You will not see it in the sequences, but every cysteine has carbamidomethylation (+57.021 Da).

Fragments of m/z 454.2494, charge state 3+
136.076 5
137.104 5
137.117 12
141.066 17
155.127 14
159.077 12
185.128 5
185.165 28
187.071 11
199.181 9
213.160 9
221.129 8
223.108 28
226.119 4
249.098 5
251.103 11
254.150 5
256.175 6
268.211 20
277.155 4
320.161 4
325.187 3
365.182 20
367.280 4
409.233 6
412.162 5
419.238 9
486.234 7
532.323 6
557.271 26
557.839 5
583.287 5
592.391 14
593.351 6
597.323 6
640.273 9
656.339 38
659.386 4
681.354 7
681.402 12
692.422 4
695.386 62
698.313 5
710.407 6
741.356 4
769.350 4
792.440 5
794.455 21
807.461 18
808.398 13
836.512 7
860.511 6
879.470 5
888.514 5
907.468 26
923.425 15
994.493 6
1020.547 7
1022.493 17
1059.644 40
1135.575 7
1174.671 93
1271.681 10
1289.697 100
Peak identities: 155.127 is y(1) +K(+8.01), 268.211 is y(2) +I, 367.280 is y(3) +V, 592.391 is y(5) +PQ, 836.512 is y(7) +PF, 1059.644 is y(9) +GR(+10.01), 1174.671 is y(10) +D, 1289.697 is y(11) +D, 187.071 is b(2) +AD, 769.350 is b(7), 137.117 is y(1)-H2O, 1271.681 is y(11)-H2O, 159.077 is a(2), 741.356 is a(7), 325.187 is int(PQV)
Putative IDs:
* ADDGR(+10.01)PFPQVIK(+8.01) [0.99]
PTMs: a heavy SILAC label on R5 and a heavy SILAC label on K12 | Elemental formula: C48[13C]12H95N11[15N]6O18 | Theoretical neutral mass: 1359.7266 Da | Bonds covered: 8 of 11 | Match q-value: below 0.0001 | Protein: Fructose-bisphosphate aldolase A (ALDOA, P04075) | Residues: 88-99 | Taxon: Homo sapiens | Order taken from the database: G4-R5, P6-F7, P8-Q9

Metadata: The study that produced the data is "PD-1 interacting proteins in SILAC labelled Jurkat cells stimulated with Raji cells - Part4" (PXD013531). Source organism: Homo sapiens. Protein cleavage by trypsin. Recorded on Orbitrap Fusion Lumos. Charge deconvolution was applied to those fragments whose charge was readable.